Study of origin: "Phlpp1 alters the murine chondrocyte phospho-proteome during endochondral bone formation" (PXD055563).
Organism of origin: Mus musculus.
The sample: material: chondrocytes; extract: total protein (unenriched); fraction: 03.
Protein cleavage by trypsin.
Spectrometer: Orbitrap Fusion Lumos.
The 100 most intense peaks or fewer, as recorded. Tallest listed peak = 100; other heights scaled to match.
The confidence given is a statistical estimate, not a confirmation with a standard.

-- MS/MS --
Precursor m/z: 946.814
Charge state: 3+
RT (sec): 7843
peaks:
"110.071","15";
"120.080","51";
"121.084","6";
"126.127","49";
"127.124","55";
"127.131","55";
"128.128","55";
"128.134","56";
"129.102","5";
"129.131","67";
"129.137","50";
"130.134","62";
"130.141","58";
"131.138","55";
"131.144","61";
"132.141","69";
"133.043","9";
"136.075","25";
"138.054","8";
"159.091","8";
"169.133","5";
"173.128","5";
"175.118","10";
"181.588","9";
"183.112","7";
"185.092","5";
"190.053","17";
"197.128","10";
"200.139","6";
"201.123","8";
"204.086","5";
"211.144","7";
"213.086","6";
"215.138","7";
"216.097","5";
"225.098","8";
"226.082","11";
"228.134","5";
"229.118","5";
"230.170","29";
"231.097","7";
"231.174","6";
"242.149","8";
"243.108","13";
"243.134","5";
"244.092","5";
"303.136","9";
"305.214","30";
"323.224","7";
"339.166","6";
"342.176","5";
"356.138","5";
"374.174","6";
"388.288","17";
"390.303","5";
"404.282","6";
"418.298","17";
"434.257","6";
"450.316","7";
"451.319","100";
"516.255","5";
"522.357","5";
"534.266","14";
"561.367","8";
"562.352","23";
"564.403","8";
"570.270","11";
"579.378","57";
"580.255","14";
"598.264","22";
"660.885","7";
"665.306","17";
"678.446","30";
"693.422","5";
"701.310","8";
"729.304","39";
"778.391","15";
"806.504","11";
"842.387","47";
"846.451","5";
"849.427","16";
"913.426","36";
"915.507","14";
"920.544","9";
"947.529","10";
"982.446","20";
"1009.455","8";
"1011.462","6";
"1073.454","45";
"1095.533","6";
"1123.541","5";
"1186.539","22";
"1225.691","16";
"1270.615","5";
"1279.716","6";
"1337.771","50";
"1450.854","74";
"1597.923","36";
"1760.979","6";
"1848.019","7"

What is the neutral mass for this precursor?
Evaluating 3 × (m/z − 1.00728) gives 2837.420 Da.

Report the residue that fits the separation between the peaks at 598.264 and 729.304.
The peaks are 131.040 apart, matching methionine (M) with residue mass 131.040.

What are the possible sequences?
[+42.0106]-M[+15.9949]IASHMIAC[+57.0215]LFTELNQNQVQK[+304.2071] - confident

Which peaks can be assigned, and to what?
  451.319 y1 +K[+304.2071]
  579.378 y2 +Q
  678.446 y3 +V
  806.504 y4 +Q
  920.544 y5 +N
  190.053 b1 +[+42.0106]-M[+15.9949]
  303.136 b2 +I
  374.174 b3 +A
  598.264 b5 +SH
  729.304 b6 +M
  842.387 b7 +I
  913.426 b8 +A
  1073.454 b9 +C[+57.0215]
  1186.539 b10 +L
  561.367 y2-H2O
  562.352 y2-NH3
  534.266 b5-CH4SO
  580.255 b5-H2O
  665.306 b6-CH4SO
  778.391 b7-CH4SO
  849.427 b8-CH4SO
  1009.455 b9-CH4SO
  570.270 a5
  701.310 a6
  200.139 LN-CO internal
  213.086 TE-H2O internal
  215.138 EL-CO internal
  225.098 SH internal
  228.134 LN internal
  231.097 TE internal
  243.108 NQ internal
  243.134 EL internal
  342.176 NQV internal
  356.138 SHM internal
  110.071 immonium H
  120.080 immonium F
  133.043 immonium C(cam)
  305.214 cleaved tag
  126.127 reporter
  127.124 reporter
  127.131 reporter
  128.128 reporter
  128.134 reporter
  129.131 reporter
  129.137 reporter
  130.134 reporter
  130.141 reporter
  131.138 reporter
  131.144 reporter
  132.141 reporter
  121.084 immonium F isotope

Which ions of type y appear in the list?
y1, y2, y3, y4 and y5.

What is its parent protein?
Hexokinase-2 (Hk2, O08528), residues 1 to 21.

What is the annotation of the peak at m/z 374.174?
That peak, m/z 374.174, is b3: the first 3 residues (MIA), charge 1+.

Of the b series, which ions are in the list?
b1, b2, b3, b5, b6, b7, b8, b9 and b10.